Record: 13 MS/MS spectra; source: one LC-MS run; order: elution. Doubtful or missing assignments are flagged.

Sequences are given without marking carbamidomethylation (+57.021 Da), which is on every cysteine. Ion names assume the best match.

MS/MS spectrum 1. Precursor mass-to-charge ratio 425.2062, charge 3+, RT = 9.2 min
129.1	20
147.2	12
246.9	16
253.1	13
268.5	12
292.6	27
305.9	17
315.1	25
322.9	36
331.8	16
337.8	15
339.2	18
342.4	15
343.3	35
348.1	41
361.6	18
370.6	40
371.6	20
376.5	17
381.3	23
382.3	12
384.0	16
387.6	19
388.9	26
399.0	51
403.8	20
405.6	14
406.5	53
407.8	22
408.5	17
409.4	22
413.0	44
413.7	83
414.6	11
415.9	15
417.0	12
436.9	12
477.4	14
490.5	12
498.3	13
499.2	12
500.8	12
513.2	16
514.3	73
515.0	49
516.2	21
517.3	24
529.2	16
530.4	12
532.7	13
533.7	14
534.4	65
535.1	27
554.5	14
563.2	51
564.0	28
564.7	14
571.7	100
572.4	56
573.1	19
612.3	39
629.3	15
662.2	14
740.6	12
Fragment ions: y1 at 147.2, y6^2 at 331.8, y9^3 at 343.3, b6^2 at 370.6, y7^2 at 381.3, b7^2 at 399.0, y3 at 406.5, y4 at 477.4, b4 at 513.2, y9^2 at 514.3, y5 at 534.4, y10^2 at 571.7, b5 at 612.3
Proposed peptides: {"MDHEVQGAMKK": "firm, 99%"}
Bond coverage: 8 of 10

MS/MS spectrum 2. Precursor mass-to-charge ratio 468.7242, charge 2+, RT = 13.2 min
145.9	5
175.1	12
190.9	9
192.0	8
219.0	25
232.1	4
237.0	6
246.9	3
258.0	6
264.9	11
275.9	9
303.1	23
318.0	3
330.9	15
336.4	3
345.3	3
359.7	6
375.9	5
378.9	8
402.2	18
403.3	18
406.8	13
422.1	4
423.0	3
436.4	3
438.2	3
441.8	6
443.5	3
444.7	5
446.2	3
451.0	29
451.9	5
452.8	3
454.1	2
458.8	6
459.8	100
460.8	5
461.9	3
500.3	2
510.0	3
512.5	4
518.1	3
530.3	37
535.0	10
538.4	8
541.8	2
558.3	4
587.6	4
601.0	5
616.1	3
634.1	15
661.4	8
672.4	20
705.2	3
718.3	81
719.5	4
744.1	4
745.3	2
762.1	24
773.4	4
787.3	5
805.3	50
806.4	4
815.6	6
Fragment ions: y1 at 175.1, a2 at 190.9, b2 at 219.0, b3-18 at 258.0, b3 at 275.9, y2 at 303.1, y3 at 402.2, y7^2 at 403.3, precursor-18^2 at 459.8, b5-17 at 518.1, y4 at 530.3, b5 at 535.0, b6 at 634.1, y5 at 661.4, y6 at 718.3, b7 at 762.1, y7-18 at 787.3, y7 at 805.3, y7+i at 806.4
Proposed peptides: {"MSGMQVQR": "firm, 99%"}
Bond coverage: 7 of 7

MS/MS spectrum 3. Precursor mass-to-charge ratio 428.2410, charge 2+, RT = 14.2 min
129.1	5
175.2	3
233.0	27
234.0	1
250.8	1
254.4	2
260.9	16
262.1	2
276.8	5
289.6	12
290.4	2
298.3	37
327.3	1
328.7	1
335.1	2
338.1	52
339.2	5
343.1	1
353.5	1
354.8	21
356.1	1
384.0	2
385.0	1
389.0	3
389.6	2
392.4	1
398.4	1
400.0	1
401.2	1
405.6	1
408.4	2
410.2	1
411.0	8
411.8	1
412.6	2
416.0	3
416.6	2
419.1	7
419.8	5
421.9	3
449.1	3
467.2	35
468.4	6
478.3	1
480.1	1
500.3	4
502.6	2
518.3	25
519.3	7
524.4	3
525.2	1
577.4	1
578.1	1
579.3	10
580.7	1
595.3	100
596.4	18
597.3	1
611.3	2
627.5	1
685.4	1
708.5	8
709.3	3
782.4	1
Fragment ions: y1 at 175.2, y5^2 at 298.3, y2 at 338.1, y6^2 at 354.8, b5-18 at 500.3, b5 at 518.3, b5+i at 519.3, y5 at 595.3, y5+i at 596.4, y6 at 708.5, y6+i at 709.3
Proposed peptides: {"FLLGSYR": "fair, 80%"}

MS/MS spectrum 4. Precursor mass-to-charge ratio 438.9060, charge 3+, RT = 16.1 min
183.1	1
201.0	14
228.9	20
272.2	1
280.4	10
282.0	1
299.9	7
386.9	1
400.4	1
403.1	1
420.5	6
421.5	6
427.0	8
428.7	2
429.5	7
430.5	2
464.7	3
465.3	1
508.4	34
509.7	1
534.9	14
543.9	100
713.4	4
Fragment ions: a2 at 201.0, b2 at 228.9, b3 at 299.9, y8^2 at 464.7, y9^2 at 508.4, b10^2 or y10-18^2 at 534.9, y10^2 at 543.9, y6 at 713.4
Proposed peptides: {"DLASSKPELQAR": "firm, 99%"}
Bond coverage: 4 of 11

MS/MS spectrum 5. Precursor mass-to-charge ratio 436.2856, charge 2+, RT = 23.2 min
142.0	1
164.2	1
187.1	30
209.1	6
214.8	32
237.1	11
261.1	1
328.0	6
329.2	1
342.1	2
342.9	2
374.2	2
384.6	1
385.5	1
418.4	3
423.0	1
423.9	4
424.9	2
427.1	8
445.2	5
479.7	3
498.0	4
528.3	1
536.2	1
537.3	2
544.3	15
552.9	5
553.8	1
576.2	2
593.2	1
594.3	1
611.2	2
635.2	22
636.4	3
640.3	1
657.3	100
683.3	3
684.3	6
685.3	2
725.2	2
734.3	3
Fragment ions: a2 at 187.1, b2 at 214.8, b3 at 328.0, y3 at 374.2, y4 at 445.2, b5 at 498.0, y5 at 544.3, b6 at 611.2, y6 at 657.3, b7 at 725.2
Proposed peptides: {"TIIVAINK": "firm, 99%"}
Bond coverage: 6 of 7

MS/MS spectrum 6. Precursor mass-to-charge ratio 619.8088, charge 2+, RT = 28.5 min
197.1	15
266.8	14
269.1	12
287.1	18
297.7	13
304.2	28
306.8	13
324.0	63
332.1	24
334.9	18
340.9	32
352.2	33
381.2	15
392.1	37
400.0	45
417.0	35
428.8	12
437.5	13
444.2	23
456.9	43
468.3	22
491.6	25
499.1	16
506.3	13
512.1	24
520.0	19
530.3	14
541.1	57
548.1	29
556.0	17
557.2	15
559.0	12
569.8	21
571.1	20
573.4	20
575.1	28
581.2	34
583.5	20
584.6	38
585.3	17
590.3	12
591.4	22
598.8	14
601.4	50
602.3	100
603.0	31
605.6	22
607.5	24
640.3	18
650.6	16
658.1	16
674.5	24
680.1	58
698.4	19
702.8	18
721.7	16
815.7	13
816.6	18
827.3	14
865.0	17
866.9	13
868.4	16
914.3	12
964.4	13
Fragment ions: b4-18 at 468.3, y4 at 541.1, y5 at 640.3, b6 at 698.4, y7 at 868.4
Proposed peptides: {"ELQDLVAYCK": "good, 90%"}
Bond coverage: 3 of 9

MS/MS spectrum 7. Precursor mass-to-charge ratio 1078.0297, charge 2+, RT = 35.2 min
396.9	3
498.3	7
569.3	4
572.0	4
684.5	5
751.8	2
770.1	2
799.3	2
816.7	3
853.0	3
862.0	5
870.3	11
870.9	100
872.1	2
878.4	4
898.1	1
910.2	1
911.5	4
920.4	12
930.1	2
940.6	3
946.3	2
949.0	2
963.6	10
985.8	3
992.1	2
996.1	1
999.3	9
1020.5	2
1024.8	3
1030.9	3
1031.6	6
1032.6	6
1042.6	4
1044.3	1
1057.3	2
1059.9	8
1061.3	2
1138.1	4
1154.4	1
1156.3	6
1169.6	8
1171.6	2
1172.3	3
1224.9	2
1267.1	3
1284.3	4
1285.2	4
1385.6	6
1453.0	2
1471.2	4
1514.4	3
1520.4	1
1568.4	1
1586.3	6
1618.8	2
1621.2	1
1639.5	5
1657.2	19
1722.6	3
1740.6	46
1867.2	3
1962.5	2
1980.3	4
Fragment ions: b4-18 at 396.9, y4 at 498.3, y5 at 569.3, b7 at 770.1, y8 at 870.3, y16^2 at 870.9, y17^2 at 920.4, y18^2 at 963.6, y9 at 999.3, y19^2 at 1020.5, b11 at 1156.3, y11 at 1169.6, y12 at 1284.3, b12 at 1285.2, y13 at 1385.6, y14 at 1514.4, b16-18 at 1639.5, b16 at 1657.2, y16-18 at 1722.6, y16 at 1740.6
Proposed peptides: {"DLSVPEETDGLEGEDAPIIR": "firm, 99%"}
Bond coverage: 12 of 19

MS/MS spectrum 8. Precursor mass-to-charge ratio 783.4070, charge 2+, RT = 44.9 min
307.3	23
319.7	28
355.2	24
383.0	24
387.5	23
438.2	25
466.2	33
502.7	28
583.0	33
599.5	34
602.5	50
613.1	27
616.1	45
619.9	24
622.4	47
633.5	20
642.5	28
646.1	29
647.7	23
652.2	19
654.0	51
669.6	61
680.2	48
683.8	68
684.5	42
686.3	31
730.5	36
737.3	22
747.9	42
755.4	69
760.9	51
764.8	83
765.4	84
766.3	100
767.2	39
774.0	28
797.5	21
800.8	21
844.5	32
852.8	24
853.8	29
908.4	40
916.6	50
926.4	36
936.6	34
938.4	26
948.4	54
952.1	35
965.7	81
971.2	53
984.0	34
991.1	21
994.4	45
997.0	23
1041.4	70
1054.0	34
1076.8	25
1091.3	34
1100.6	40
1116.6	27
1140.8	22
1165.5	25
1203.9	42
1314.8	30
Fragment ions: y4 at 466.2, y6 at 622.4, b7-18 at 797.5, y9 at 965.7, b10 at 1100.6
Proposed peptides: {"LICDVLTEGVFGSR": "good, 90%"}
Bond coverage: 3 of 13

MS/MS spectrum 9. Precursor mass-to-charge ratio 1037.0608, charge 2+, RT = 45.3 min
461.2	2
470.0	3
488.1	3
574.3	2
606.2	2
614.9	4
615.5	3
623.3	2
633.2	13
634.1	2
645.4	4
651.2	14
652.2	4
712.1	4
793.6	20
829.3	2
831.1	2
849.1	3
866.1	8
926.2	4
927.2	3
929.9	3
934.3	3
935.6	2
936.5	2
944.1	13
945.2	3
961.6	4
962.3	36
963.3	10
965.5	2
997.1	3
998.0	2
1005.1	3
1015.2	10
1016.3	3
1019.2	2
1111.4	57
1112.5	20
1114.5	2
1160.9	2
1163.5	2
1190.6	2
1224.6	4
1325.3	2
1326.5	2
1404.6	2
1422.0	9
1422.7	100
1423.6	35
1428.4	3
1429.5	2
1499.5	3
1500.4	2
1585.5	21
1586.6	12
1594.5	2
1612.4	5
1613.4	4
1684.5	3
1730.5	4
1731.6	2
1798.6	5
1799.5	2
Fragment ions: y3 at 461.2, b5-18 at 470.0, b5 at 488.1, y4 at 574.3, a6 at 623.3, b6-18 at 633.2, b6-18+i at 634.1, y5 at 645.4, b6 at 651.2, b6+i at 652.2, y14^2 at 793.6, y7 at 829.3, b8-18 at 831.1, b8 at 849.1, a9 at 934.3, b9-18 at 944.1, b9-18+i at 945.2, b9 at 962.3, b9+i at 963.3, b10-18 at 1015.2, b10-18+i at 1016.3, y10 at 1111.4, y10+i at 1112.5, y11 at 1224.6, y13-18 at 1404.6, y13 at 1422.7, y13+i at 1423.6, b14 at 1428.4, b14+i at 1429.5, b15 at 1499.5, b15+i at 1500.4, y14 at 1585.5, y14+i at 1586.6, b17 at 1798.6, b17+i at 1799.5
Proposed peptides: {"TTGEVYPTIAPNALALWQK": "firm, 99%"}
Bond coverage: 9 of 18

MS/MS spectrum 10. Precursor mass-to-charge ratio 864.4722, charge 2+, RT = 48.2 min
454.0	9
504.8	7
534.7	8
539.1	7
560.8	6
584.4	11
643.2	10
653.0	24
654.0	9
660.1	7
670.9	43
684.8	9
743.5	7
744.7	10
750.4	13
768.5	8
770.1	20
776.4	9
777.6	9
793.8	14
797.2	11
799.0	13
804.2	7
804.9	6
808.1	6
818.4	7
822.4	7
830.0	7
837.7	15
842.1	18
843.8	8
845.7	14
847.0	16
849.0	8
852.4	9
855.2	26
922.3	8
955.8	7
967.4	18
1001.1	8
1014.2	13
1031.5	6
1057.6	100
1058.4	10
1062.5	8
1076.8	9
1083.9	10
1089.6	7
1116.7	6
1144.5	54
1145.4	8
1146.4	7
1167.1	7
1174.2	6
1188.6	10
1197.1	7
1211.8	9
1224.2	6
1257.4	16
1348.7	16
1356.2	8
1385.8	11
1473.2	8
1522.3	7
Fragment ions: b5-17 at 454.0, b6 at 584.4, a7 at 643.2, b7 at 670.9, b8-18 or y13^2 at 750.4, b8 at 768.5, precursor-18^2 at 855.2, y9 at 1057.6, y9+i at 1058.4, y10 at 1144.5, y10+i at 1145.4, y12 at 1385.8
Proposed peptides: {"GDGIQLSPPVIFSLER": "good, 90%"}
Bond coverage: 4 of 15

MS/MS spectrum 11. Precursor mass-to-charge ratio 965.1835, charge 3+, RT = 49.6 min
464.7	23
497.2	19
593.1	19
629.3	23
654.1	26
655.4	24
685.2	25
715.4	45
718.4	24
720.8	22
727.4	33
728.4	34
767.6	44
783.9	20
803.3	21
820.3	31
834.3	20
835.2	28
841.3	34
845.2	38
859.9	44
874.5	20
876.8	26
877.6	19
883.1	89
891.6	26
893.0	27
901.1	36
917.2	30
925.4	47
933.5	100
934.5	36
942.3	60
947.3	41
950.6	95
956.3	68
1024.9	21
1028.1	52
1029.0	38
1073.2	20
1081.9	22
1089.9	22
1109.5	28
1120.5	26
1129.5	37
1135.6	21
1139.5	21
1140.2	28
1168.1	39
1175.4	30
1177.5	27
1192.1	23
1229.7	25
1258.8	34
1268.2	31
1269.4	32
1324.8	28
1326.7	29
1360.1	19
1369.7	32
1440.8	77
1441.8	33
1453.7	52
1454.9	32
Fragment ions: b11^2 at 685.2, b6 at 715.4, y13-18^2 at 718.4, b12^2 at 720.8, y13^2 at 727.4, y7 at 803.3, b15^2 at 883.1, b8 at 925.4, b16^2 at 933.5, y19^2 at 1089.9, y10 at 1129.5, b22^2 at 1268.2, b23^2 at 1324.8, b24^2 or y24-18^2 at 1360.1, b11 at 1369.7, b12 at 1440.8, b12+i at 1441.8, y13 at 1453.7
Proposed peptides: {"RFGQLLPIWEEAPNLTPQDTEVLAR": "good, 90%"}
Bond coverage: 9 of 24

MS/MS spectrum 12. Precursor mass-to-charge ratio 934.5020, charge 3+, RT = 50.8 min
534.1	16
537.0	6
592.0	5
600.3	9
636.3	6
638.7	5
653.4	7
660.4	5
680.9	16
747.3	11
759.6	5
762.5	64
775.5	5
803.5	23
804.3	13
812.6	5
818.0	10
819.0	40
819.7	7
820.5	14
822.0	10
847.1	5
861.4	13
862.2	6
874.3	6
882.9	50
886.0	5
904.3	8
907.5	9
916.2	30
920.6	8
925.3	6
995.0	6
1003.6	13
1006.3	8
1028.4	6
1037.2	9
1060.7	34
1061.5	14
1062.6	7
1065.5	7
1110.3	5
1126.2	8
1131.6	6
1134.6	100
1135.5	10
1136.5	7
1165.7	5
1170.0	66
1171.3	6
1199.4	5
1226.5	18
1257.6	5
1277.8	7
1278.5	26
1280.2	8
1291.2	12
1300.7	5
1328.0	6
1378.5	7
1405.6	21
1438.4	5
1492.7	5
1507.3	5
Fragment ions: b5 at 534.1, y12^2 at 600.3, y15^2 at 762.5, y16^2 at 819.0, y24^3 at 861.4, y17^2 at 882.9, y19^2 at 1003.6, b9 at 1037.2, y20^2 at 1060.7, y21^2 at 1134.6, y22^2 at 1170.0, y12 at 1199.4, y23^2 at 1226.5, b11 at 1278.5, b25^2 at 1328.0
Proposed peptides: {"GYELAFDQLQLPVQGDLPVFKAPAGK": "good, 90%"}
Bond coverage: 11 of 25

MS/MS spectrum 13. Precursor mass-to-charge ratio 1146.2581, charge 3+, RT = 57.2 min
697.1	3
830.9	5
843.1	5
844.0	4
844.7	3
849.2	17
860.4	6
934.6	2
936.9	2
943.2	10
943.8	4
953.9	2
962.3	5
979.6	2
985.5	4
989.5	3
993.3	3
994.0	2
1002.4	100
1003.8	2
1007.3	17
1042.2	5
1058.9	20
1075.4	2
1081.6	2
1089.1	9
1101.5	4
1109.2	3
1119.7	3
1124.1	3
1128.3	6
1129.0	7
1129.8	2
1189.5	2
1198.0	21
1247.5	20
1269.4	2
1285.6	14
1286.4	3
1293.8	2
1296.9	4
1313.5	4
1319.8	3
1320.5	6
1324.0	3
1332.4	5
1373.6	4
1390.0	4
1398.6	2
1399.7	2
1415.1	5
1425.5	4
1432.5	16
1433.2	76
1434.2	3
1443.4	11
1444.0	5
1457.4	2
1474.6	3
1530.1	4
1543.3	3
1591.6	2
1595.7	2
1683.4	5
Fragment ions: b16-18^2 or b16-17^2 at 849.2, b9 at 943.2, y9 at 989.5, y19^2 at 1002.4, y20^2 at 1058.9, y22^2 at 1198.0, y23^2 at 1247.5, b12 at 1320.5, y26^2 at 1390.0
Proposed peptides: {"GVQFLLDAVVDYLPSPVETVPAHAESTLDPEK": "good, 90%"}
Bond coverage: 6 of 31

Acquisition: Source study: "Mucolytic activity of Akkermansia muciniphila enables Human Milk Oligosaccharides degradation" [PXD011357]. Organism of origin: Akkermansia muciniphila ATCC BAA-835. Conditions of this sample: strain: Muc T (ATCC BAA-835); material: cells; genotype: wild type; medium: basal medium with 0.5% purified mucin; time: 15 h. Digestion enzyme: trypsin. Fragment spectra were generated by CID and measured on LTQ Orbitrap. Expect fragment mass errors of up to 0.5 m/z.